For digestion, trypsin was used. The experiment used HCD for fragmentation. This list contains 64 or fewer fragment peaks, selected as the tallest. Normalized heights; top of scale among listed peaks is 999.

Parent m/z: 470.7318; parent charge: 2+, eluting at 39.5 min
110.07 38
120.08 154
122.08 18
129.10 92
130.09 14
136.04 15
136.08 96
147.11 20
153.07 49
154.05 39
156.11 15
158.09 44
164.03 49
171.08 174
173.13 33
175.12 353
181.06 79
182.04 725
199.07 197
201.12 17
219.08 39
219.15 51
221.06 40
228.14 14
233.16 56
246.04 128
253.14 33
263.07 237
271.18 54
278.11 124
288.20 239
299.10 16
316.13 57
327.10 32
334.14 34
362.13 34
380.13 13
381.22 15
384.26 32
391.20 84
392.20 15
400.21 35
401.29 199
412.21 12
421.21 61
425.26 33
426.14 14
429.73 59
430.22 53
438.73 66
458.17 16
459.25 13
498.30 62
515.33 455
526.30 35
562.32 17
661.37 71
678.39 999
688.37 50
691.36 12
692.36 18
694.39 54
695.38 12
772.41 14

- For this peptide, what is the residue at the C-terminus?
  The residue is arginine (R).

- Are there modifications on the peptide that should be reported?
  Yes, as follows: oxidation on M2.

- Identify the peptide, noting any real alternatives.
  DM(+15.99)YNIIR (99%)

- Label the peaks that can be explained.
  678.39: y5, 515.33: y4, 175.12: y1, 288.20: y2, 263.07: b2, 401.29: y3, 199.07: b2-64, 278.11: internal-YN, 136.08: Imm-Y, 391.20: internal-YNI, 661.37: y5-17, 438.73: parent-64(2+), 498.30: y4-17, 271.18: y2-17, 158.09: y1-17, 362.13: b3-64, 384.26: y3-17, 228.14: internal-NI, 426.14: b3

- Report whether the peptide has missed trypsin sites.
  The peptide contains none.

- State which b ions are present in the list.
  b2 and b3.

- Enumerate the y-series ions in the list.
  y1, y2, y3, y4 and y5.